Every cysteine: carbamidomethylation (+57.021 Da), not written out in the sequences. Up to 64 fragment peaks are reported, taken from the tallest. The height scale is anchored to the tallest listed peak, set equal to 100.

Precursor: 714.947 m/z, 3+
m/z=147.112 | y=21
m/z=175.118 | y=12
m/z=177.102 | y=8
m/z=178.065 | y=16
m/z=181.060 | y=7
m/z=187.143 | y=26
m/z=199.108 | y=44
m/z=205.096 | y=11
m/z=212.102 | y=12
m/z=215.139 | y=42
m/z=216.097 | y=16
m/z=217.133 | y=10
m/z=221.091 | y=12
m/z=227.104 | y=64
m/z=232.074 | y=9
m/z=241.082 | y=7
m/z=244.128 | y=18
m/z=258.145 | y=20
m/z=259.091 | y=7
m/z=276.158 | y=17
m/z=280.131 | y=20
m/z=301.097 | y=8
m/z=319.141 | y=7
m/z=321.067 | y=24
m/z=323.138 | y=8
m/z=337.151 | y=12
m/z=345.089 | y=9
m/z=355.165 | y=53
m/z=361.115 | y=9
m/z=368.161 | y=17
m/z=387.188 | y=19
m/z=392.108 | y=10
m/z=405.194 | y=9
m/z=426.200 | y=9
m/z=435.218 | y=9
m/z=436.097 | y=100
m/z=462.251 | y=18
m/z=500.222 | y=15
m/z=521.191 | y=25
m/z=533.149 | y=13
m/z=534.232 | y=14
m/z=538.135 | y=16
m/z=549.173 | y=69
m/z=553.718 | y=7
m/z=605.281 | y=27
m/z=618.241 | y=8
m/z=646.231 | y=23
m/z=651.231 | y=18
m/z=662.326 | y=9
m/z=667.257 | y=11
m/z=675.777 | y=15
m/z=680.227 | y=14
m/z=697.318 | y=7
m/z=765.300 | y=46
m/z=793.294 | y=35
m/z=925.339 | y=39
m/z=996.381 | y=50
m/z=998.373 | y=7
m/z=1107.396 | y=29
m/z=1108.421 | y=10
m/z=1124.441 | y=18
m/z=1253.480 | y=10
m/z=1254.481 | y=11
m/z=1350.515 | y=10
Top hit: CCDLPFPEQACCAEEEK, probability 99%
Formula: C86H131N23O33S4
Theoretical neutral mass: 2141.8162 Da
Intensity explained: 61%
Backbone bonds with an ion: 15 of 16
Source protein: Extracellular matrix protein 1 (ECM1, Q16610)
Residues: 449-465
Precursor neutral mass: 2141.819 Da
Fragment assignments:
147.112	y1
199.108	internal PE-CO
227.104	internal PE
232.074	internal AC
241.082	internal EE-H2O
258.145	y2-H2O
259.091	internal EE
276.158	y2
321.067	b2
361.115	internal CAE
387.188	y3-H2O
405.194	y3
426.200	internal PEQA
436.097	b3
534.232	y4
549.173	b4
553.718	y9-H2O(2+)
605.281	y5
618.241	y10-H2O(2+)
646.231	b5
667.257	y11-NH3(2+)
675.777	y11(2+)
765.300	y6
793.294	b6
925.339	y7
996.381	y8
1107.396	y9-NH3
1124.441	y9
1253.480	y10
1254.481	y10 13C
1350.515	y11

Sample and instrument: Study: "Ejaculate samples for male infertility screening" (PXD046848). organism=Homo sapiens. Sample conditions: material: seminal plasma; clinical group: healthy normozoospermic fertile. Proteins were subjected to digestion with trypsin. Instrument = Q Exactive HF.